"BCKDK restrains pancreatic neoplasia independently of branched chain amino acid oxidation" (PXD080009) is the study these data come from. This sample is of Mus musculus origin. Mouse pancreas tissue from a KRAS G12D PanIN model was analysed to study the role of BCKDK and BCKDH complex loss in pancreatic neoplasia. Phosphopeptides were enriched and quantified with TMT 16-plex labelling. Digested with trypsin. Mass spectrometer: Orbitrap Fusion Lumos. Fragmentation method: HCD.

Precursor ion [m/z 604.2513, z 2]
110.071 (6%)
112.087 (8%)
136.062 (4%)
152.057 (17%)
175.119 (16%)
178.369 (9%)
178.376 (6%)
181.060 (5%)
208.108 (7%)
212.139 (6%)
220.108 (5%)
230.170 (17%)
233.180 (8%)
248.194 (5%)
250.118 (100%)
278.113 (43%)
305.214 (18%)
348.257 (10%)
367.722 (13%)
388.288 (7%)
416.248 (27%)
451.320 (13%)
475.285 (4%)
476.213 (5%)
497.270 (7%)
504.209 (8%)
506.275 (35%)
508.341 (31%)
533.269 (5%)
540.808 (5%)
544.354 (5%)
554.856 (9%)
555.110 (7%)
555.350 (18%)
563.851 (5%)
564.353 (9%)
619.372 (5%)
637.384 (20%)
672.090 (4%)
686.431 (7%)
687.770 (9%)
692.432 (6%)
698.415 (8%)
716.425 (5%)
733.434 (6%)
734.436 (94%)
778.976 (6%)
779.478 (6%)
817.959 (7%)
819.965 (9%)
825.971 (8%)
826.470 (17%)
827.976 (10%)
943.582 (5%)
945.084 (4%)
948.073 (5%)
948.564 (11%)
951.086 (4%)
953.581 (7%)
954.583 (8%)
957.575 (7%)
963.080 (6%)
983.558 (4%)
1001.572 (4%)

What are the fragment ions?
451.320 [y1+] | 508.341 [y2+] | 637.384 [y3+] | 734.436 [y4+] | 367.722 [y4++] | 416.248 [y5++] | 619.372 [y3-H2O+] | 716.425 [y4-H2O+] | 305.214 [cleaved tag]

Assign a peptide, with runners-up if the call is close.
[Acetyl]-S[Phospho]S[Phospho]PPEGK[TMTpro]
How sure: near certain

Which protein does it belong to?
Death-associated protein 1 (Dap, Q91XC8), residues 2 to 8.

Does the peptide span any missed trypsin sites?
Missed cleavages: none.

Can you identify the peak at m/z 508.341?
At m/z 508.341 the ion is y2+, which denotes the last 2 residues (GK), charge 1+.